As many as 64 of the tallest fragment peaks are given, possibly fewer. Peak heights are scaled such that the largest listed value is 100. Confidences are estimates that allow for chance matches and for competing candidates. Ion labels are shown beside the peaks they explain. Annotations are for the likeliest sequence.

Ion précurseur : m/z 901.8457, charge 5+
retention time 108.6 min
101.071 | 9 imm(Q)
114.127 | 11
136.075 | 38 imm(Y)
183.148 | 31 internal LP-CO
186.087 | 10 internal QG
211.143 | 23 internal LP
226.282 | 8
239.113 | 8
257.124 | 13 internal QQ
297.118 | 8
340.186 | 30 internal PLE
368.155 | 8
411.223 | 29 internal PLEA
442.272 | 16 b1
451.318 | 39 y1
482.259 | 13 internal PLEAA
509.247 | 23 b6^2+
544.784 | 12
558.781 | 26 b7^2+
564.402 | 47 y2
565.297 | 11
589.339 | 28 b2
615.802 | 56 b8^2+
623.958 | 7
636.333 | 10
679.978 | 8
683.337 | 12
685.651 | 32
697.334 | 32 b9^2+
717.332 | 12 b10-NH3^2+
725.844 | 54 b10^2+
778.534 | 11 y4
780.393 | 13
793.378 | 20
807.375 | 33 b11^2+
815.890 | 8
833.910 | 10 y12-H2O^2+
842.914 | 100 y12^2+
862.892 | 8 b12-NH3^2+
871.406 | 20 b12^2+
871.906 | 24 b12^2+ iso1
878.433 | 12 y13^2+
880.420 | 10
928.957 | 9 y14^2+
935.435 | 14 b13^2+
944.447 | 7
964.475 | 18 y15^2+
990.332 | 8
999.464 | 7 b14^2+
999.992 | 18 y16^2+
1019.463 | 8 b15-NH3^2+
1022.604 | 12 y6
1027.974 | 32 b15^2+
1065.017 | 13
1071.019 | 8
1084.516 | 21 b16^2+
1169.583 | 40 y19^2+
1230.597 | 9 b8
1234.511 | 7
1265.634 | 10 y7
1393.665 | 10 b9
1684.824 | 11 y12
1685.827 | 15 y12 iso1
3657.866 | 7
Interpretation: [TMTpro]-HFPC[Carbamidomethyl]GNVNYGYQQQGLPLEAATAPGAGHY[Phospho]EDTILK[TMTpro]
Confidence in the match: 99%
Not ruled out: none in contention
Elemental formula: C186[13C]14H301N48[15N]4O62PS | Theoretical neutral mass: 4504.1808 Da | Mass error: +2.5 ppm | Share of listed intensity explained: 81% | Bond coverage: 23 of 34 | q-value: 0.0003 | Precursor neutral mass: 4504.192 Da

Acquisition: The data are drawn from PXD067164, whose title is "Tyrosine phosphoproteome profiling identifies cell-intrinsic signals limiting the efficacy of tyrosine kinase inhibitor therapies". Sample: Homo sapiens. Urea lysis, reduction/alkylation, trypsin digestion, C18 desalting, TMTpro labelling and pooling, anti-phosphotyrosine (4G10, PT-66) immunoprecipitation plus Fe-NTA enrichment; 140-min C18 nanoLC gradient, DDA on Orbitrap Exploris 480. Experimental condition: material: cultured cancer cells; medium: RPMI-1640 with 10% FBS; extract: phosphotyrosine peptide immunoprecipitation then Fe-NTA enrichment. The protease used was trypsin. Measured on Orbitrap Exploris 480 (HCD).